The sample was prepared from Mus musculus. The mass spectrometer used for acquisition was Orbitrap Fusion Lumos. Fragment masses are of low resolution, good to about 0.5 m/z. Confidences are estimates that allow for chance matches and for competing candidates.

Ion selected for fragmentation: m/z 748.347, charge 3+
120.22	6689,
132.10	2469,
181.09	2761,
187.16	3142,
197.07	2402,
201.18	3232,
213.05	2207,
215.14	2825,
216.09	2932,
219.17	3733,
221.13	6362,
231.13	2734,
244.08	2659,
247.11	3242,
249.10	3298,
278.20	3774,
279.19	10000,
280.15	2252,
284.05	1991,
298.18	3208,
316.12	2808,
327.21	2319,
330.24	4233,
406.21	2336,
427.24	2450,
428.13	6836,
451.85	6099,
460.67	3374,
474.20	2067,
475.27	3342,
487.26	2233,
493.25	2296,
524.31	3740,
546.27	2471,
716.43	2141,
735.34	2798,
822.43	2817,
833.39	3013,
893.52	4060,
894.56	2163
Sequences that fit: {"VFT(+79.97)PPPNSASQAGDAETLTFI": "99%"}
Chemical formula: C97H148N23O36P | Theoretical neutral mass: 2242.0195 Da | Intensity explained: 45% | Bond coverage: 6 of 20 | Source protein: Intraflagellar transport protein 46 homolog (Ift46, Q9DB07) | Neutral mass: 2242.019 Da
Peaks accounted for:
- 120.22: Imm-F
- 132.10: y1
- 219.17: a2
- 247.11: b2
- 279.19: y2
- 330.24: b3-H3PO4
- 427.24: b4-H3PO4
- 428.13: b3
- 493.25: y4
- 524.31: b5-H3PO4
- 735.34: b7-H3PO4
- 822.43: b8-H3PO4
- 833.39: b7
- 893.52: b9-H3PO4
- 894.56: b9-H3PO4 isotope